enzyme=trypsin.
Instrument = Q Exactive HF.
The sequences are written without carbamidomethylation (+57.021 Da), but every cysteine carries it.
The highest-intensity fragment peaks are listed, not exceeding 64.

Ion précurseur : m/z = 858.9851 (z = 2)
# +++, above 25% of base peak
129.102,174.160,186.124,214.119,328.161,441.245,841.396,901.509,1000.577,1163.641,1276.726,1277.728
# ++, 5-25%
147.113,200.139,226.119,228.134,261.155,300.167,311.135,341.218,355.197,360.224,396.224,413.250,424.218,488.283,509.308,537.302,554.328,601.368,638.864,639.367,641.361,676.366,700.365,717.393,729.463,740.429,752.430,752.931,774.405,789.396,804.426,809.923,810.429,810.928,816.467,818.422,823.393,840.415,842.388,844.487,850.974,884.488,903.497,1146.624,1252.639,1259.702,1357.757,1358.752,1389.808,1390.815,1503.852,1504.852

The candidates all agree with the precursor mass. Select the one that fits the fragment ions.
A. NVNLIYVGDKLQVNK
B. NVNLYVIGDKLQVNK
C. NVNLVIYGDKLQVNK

Candidate A: NVNLIYVGDKLQVNK. The b and y ion matches total 22 for A, 18 for B and 18 for C.

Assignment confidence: very strong, 99%
Identified fragments: 129.102 (y(1)-H2O); 147.113 (y(1)); 186.124 (a(2)); 200.139 (int. NL-CO); 214.119 (b(2)); 228.134 (int. NL); 261.155 (y(2)); 300.167 (a(3)); 311.135 (b(3)-NH3); 328.161 (b(3)); 341.218 (int. NLI); 360.224 (y(3)); 413.250 (a(4)); 424.218 (b(4)-NH3); 441.245 (b(4)); 488.283 (y(4)); 537.302 (b(5)-NH3); 554.328 (b(5)); 601.368 (y(5)); 638.864 (y(11)^2); 639.367 (y(11)^2 isotope); 700.365 (b(6)-NH3); 717.393 (b(6)); 729.463 (y(6)); 752.430 (y(13)^2); 752.931 (y(13)^2 isotope); 816.467 (b(7)); 844.487 (y(7)); 884.488 (y(8)-NH3); 901.509 (y(8)); 1000.577 (y(9)); 1146.624 (y(10)-NH3); 1163.641 (y(10)); 1259.702 (y(11)-NH3); 1276.726 (y(11)); 1277.728 (y(11) isotope); 1357.757 (b(12)); 1358.752 (b(12) isotope); 1389.808 (y(12)); 1390.815 (y(12) isotope); 1503.852 (y(13))